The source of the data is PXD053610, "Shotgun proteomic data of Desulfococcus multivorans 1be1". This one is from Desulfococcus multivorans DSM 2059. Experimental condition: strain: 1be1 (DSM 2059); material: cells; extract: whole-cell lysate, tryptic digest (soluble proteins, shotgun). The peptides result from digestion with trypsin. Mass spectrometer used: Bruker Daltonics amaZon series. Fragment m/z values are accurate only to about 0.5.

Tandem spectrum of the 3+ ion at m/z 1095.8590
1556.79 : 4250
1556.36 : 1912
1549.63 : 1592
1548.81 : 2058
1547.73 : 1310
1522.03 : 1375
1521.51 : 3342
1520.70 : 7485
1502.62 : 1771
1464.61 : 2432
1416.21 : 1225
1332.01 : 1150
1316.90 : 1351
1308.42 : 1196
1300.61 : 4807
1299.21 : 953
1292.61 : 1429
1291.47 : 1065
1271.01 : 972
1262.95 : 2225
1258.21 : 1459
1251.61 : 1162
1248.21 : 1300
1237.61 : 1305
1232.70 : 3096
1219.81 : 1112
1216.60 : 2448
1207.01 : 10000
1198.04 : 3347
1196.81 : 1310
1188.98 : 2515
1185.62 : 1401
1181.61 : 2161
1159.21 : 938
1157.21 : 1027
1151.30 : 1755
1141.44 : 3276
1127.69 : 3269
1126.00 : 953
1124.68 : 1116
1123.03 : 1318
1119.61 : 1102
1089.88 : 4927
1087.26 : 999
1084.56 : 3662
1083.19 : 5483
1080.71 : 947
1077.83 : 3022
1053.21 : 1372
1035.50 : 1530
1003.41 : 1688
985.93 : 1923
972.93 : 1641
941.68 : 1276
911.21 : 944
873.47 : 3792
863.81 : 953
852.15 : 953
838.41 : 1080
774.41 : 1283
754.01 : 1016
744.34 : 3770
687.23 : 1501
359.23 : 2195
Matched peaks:
  359.23 y3
  687.23 y6
  744.34 y7
  873.47 y8
  1216.60 y11
  863.81 y17^2+
  972.93 y19^2+
  1053.21 y29^3+
  985.93 b18^2+
  1035.50 b19^2+
  1207.01 b22^2+
  1300.61 b24^2+
  1464.61 b27^2+
  1520.70 b28^2+
  1556.36 b29^2+
  774.41 b6-18
  1141.44 b21-18^2+
  1198.04 b22-18^2+
  1089.88 prec-18^3+
Best hit: ERPFFDSLTTFMSSGPAVVMVLEGDNVIAR - 90%
Modifications: none; Precursor mass error: -20.0 ppm